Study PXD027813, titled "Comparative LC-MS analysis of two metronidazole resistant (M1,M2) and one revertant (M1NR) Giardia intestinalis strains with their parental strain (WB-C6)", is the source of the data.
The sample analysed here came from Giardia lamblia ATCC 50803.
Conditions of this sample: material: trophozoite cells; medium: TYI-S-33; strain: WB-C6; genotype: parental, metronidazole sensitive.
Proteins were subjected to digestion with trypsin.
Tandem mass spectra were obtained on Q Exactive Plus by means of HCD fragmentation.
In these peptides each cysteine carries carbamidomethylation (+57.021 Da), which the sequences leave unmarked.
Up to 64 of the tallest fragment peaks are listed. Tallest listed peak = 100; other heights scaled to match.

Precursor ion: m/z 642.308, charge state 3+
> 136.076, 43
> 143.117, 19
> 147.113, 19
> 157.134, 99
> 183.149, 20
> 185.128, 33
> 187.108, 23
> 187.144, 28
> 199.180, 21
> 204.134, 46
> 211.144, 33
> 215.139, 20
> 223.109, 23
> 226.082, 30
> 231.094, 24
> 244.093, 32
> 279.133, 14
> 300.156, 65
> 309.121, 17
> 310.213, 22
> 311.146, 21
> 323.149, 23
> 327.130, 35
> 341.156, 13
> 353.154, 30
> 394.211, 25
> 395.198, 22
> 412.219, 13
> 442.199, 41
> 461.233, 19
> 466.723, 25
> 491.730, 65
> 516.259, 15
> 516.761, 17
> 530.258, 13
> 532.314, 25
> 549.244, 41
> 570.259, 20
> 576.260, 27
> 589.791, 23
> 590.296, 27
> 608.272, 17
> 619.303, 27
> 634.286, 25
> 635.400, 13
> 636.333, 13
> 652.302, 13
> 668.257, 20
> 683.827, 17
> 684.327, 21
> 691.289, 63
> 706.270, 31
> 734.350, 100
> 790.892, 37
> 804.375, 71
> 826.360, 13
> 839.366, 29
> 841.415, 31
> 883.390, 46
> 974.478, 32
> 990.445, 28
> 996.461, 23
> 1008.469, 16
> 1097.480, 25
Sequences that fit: unassigned